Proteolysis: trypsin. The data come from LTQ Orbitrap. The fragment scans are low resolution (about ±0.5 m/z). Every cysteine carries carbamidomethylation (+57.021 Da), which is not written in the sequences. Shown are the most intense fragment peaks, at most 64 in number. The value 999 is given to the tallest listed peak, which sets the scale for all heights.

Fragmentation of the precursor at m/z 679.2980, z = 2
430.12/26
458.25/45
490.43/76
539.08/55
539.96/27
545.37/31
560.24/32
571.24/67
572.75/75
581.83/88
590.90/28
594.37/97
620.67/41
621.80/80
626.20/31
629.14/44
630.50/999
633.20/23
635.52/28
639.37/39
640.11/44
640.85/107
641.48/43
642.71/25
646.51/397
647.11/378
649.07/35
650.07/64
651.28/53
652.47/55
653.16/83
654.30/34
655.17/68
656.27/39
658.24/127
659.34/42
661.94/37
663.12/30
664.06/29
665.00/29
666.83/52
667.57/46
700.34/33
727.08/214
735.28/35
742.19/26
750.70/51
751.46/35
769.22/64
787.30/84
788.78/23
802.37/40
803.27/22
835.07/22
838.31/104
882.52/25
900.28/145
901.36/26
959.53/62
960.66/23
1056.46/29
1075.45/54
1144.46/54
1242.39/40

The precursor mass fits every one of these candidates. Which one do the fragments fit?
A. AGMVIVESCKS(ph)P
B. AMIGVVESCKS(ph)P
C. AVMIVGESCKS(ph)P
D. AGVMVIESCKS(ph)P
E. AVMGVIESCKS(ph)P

AVMGVIESCKS(ph)P (E). Matched ions (b and y): 7 for A, 7 for B, 9 for C, 9 for D and 11 for E.

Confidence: probable
Alternative assignments: AVMGVIES(ph)CKSP [unlikely]
Annotated peaks under the best match:
ion	m/z
a5	430.12
b5	458.25
y5-H3PO4	560.24
y10(2+)	594.37
b11(2+)	621.80
precursor-H3PO4(2+)	630.50
y5-H2O	640.11
y5	658.24
y5 iso1	659.34
b7	700.34
y6-H2O	769.22
b8 or y6	787.30
y7-H3PO4	802.37
y7-H3PO4 iso1	803.27
y7	900.28
y9	1056.46
b10	1075.45
b11-H3PO4	1144.46
b11	1242.39